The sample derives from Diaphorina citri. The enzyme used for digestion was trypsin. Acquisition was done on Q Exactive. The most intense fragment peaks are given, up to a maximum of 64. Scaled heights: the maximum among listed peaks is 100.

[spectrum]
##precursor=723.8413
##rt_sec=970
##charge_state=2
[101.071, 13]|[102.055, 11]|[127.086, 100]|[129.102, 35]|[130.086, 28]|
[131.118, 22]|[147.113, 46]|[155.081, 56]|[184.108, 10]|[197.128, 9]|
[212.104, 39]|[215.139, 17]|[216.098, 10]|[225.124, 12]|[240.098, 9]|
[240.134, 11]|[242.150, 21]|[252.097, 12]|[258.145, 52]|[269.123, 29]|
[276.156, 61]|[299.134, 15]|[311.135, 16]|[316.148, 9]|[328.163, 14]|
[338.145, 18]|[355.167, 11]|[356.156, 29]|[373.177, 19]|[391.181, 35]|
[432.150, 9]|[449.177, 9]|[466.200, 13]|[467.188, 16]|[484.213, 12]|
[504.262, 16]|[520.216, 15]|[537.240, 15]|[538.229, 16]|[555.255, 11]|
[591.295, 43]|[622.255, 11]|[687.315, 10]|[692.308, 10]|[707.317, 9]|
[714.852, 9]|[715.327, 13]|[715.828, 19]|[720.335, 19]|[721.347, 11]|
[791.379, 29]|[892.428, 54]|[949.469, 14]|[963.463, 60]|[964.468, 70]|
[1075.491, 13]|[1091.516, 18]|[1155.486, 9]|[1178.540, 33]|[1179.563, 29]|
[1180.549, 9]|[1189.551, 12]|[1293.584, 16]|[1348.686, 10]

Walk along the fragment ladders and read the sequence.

The precursor sits at m/z 723.8413 with charge 2+, so the neutral mass is 1445.668 Da.

Reading from the C-terminal end, the y series starts at water plus a proton (19.018):
y1 147.113: +128.095 = K
y2 276.156: +129.043 = E
y3 391.181: +115.025 = D
y4 504.262: +113.081 = L/I
y5 591.295: +87.033 = S
y6 720.335: +129.040 = E
y7 791.379: +71.044 = A
y8 892.428: +101.049 = T
y9 963.463: +71.035 = A
y10 1091.516: +128.053 = Q
y11 1178.540: +87.024 = S
The whole peptide (MH+) lies 268.14 above the last y ion, matching a gap, left open

b series read N-terminus first; origin at a proton (1.007):
b2 155.081: +154.074 = a gap, perhaps G + P
b3 269.123: +114.042 = N
b4 356.156: +87.033 = S
b5 484.213: +128.057 = Q
b6 555.255: +71.042 = A

The steps fix [154.074 Da]NSQATAESLDEK, where a mass stands for residues that they leave open. Mass does not tell L from I, so L stands for either.

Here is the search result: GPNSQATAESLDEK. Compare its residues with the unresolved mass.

154.074 Da is GP, whose residues add up to 154.074.
Calculated mass 1445.663 Da; observed 1445.668 Da.

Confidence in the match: high, 99%
Peaks accounted for: imm Q 101.071, imm E 102.055, a2 127.086, y1-H2O 129.102, y1-NH3 130.086, y1 147.113, b2 155.081, int PN-CO 184.108, int PN 212.104, int SQ 216.098, b3-NH3 252.097, y2-H2O 258.145, b3 269.123, y2 276.156, int PNS 299.134, int SLD 316.148, a4 328.163, b4-H2O 338.145, b4 356.156, y3-H2O 373.177, y3 391.181, b5-H2O 466.200, b5-NH3 467.188, b5 484.213, y4 504.262, b6-H2O 537.240, b6-NH3 538.229, b6 555.255, y5 591.295, p-NH3 2+ 715.327, p-NH3 2+ isotope 715.828, y6 720.335, y7 791.379, y8 892.428, y9 963.463, y9 isotope 964.468, y10 1091.516, y11 1178.540